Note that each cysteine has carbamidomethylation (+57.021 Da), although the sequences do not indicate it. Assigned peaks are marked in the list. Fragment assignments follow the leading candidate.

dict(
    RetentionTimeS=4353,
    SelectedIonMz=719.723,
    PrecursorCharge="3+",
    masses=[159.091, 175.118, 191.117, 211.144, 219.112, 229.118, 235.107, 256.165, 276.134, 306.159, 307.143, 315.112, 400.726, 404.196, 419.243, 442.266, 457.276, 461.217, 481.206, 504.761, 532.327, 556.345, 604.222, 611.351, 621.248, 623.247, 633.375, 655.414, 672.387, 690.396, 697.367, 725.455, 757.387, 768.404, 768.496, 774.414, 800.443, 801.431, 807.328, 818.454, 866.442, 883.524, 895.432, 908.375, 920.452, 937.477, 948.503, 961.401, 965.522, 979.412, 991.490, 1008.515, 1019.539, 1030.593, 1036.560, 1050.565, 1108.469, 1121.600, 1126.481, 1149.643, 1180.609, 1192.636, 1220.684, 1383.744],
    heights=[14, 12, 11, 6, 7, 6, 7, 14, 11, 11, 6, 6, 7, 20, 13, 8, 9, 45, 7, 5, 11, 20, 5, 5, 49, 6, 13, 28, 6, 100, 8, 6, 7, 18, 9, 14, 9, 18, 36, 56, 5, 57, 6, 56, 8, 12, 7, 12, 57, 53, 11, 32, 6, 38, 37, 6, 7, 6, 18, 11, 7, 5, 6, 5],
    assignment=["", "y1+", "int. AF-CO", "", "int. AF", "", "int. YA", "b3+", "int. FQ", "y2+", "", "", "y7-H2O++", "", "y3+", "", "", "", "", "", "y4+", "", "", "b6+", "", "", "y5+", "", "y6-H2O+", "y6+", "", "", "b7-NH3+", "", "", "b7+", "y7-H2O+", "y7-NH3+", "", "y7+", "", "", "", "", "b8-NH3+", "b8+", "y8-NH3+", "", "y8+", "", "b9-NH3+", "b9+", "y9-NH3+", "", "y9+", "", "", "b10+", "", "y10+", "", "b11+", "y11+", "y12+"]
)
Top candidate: AALLNQYYALAFQGTLIMR
P(correct): 0.99
Modifications: none
Monoisotopic mass: 2156.1452 Da
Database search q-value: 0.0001
From protein: Bifunctional glutamate/proline--tRNA ligase (GluProRS, P28668)
Residues: 223-241
Taxon: Drosophila melanogaster
Likely co-fragmented peptide: ASGKLVVLDFFATWCGPCK, 3+, precursor 719.36. Ions: y2+ 307.143, y3+ 404.196, b5+ 457.276, y4+ 461.217, b6+ 556.345, y5+ 621.248, b7+ 655.414, b8+ 768.496, y6+ 807.328, b9+ 883.524, y7+ 908.375, y8+ 979.412, b10+ 1030.593, y9+ 1126.481

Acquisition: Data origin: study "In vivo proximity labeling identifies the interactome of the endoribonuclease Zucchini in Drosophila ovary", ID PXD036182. The biological material was derived from Drosophila melanogaster. Sample details: material: ovary; genotype: transgenic Zucchini-TurboID; treatment: bait: Zucchini-TurboID; extract: streptavidin-enriched biotinylated peptides. Digest: trypsin. The spectra come from Orbitrap Eclipse, and fragmentation was by HCD.